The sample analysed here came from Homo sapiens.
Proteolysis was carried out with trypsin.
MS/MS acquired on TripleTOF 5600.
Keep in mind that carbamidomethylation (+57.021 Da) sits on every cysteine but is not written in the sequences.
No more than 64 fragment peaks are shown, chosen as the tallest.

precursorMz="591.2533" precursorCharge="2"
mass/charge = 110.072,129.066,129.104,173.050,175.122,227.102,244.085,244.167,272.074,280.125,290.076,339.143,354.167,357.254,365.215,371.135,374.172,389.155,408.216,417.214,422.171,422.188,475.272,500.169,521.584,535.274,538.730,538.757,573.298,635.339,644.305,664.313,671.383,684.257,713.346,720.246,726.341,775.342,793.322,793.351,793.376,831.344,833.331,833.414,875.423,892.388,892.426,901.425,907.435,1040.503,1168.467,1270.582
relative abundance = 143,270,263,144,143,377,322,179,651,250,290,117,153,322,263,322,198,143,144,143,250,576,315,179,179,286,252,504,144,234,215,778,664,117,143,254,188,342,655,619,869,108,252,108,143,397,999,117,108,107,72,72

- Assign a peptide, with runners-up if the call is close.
  ECVEELCSR, 90%

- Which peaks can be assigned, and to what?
  175.122 y1; 422.188 y3; 535.274 y4; 664.313 y5; 793.351 y6; 892.426 y7; 290.076 b2; 389.155 b3; 775.342 y6-H2O; 272.074 b2-H2O; 371.135 b3-H2O

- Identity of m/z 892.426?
  Ion y7 is the peak at m/z 892.426: the last 7 residues (VEELCSR), charge 1+.